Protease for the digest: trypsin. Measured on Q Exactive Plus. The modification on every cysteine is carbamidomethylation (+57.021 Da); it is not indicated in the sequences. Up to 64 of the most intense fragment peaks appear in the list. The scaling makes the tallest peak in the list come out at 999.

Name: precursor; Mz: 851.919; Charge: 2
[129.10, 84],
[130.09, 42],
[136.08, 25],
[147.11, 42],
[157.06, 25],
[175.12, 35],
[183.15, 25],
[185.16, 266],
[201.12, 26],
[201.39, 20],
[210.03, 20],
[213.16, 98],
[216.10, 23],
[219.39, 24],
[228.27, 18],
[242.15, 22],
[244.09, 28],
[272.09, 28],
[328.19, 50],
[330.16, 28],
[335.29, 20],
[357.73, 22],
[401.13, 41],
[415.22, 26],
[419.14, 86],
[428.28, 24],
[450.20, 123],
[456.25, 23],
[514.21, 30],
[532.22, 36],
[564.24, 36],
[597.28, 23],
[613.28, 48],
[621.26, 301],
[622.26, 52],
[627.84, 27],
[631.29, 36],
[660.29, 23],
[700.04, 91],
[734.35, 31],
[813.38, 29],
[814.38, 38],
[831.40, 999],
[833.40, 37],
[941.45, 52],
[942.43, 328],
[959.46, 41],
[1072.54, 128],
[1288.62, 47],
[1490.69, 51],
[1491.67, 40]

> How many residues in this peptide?
Its length is 15 residues.

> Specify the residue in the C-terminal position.
Lysine, i.e. K.

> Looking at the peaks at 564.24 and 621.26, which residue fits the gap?
A gap of 57.02 fits glycine (G), residue mass 57.02.

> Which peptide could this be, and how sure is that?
{"LVDSSEIQPIGNCE[Methyl]K": 0.90}

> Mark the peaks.
* 129.10 = y1-H2O
* 130.09 = y1-NH3
* 147.11 = y1
* 185.16 = a2
* 213.16 = b2
* 242.15 = int. IQ
* 328.19 = b3
* 330.16 = int. SEI
* 415.22 = b4
* 419.14 = int. DSSE
* 450.20 = y3
* 564.24 = y4
* 613.28 = b6-H2O
* 621.26 = y5
* 631.29 = b6
* 734.35 = y6
* 813.38 = y7-H2O
* 814.38 = y7-NH3
* 831.40 = y7
* 941.45 = y8-H2O
* 942.43 = y8-NH3
* 959.46 = y8
* 1072.54 = y9
* 1288.62 = y11
* 1490.69 = y13